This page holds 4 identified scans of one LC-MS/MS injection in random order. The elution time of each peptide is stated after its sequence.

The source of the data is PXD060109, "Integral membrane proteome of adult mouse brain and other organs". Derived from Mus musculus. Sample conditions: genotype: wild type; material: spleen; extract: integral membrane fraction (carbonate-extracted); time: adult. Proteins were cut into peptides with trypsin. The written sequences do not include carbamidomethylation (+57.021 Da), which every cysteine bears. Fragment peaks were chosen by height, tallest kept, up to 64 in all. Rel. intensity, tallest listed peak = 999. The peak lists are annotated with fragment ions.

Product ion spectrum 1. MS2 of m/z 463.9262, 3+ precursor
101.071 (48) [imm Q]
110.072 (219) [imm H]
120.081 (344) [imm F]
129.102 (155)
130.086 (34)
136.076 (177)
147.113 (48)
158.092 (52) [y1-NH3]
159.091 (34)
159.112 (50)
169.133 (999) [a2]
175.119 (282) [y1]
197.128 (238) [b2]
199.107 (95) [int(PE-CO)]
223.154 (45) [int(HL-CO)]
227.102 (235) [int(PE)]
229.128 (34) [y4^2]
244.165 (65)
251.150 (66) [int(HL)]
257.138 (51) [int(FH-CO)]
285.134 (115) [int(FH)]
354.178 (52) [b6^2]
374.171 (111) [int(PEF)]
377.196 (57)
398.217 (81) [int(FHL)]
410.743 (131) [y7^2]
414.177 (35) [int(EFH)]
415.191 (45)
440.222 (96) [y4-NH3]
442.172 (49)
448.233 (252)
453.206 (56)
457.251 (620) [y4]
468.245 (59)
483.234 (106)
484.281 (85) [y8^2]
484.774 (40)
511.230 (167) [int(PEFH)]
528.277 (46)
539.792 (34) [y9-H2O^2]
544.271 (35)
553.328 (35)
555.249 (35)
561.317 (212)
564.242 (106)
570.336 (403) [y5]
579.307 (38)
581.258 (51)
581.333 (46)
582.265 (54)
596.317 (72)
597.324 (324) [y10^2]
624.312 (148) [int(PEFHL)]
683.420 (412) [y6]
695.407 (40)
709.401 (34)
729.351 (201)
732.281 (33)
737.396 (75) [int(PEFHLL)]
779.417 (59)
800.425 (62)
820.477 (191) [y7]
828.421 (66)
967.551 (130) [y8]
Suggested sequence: PVPEFHLLPGQR (prob. 0.99)
tR = 95.6 min

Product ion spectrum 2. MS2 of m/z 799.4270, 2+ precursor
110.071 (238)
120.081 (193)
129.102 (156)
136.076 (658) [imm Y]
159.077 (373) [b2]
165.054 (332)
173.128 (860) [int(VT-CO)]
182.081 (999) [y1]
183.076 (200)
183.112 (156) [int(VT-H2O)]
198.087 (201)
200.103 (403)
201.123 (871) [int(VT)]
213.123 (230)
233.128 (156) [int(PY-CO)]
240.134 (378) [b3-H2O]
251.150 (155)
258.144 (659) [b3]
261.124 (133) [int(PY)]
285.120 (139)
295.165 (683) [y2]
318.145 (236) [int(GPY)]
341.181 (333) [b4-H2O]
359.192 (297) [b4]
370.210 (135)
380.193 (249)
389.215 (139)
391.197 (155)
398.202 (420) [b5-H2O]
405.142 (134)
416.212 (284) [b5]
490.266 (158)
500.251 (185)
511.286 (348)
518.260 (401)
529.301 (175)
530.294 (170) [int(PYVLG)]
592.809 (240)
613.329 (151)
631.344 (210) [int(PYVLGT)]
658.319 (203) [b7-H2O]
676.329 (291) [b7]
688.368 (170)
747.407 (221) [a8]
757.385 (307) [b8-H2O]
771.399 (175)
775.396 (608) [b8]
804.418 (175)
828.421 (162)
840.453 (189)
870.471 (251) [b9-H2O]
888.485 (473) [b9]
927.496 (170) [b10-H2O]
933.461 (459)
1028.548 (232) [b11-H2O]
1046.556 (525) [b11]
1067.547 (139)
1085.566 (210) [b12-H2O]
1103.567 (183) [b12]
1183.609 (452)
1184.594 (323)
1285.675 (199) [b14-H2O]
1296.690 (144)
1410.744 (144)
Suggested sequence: TGVTGPYVLGTGLSLY (prob. 0.99)
tR = 134.9 min

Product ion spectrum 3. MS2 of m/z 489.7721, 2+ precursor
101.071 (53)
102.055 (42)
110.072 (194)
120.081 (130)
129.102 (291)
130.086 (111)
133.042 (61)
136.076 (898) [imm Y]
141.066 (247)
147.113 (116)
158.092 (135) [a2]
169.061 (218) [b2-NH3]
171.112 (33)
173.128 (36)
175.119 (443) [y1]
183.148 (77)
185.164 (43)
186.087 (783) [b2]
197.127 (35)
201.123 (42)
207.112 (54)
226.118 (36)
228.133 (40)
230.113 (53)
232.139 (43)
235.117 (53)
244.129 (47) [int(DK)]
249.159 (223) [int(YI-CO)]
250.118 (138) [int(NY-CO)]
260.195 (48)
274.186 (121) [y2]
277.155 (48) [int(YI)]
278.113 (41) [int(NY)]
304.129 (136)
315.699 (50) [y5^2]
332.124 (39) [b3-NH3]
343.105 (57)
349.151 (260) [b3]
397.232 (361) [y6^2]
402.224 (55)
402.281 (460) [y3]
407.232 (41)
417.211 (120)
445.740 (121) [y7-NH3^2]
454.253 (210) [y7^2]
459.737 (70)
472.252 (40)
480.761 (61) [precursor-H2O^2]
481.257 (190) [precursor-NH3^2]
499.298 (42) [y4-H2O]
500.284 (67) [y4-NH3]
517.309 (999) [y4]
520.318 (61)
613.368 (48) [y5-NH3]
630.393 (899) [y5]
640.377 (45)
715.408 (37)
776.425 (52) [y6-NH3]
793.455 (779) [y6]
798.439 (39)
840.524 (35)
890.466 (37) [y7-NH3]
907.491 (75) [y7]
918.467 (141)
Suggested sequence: ANYIDKVR (prob. 0.99)
tR = 64.2 min

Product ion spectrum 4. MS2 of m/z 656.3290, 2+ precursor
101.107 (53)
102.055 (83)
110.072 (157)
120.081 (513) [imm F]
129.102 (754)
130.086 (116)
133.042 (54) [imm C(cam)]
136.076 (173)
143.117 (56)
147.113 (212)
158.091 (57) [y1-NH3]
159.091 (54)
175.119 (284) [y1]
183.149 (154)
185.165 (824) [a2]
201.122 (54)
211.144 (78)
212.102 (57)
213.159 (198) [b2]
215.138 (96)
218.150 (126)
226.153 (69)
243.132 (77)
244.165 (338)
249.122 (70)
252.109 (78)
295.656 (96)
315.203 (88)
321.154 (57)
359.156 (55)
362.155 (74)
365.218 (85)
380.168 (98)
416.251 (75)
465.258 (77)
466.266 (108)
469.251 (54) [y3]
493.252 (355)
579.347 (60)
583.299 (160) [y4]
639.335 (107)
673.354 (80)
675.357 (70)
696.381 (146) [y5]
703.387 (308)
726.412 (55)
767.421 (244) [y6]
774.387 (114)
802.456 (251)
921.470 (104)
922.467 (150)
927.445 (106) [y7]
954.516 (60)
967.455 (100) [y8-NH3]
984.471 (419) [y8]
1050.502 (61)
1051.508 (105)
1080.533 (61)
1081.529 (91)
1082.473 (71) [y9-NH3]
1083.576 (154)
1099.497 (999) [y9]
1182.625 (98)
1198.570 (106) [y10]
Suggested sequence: LVN[+0.9840]GCALNFFR (prob. 0.99)
tR = 115.9 min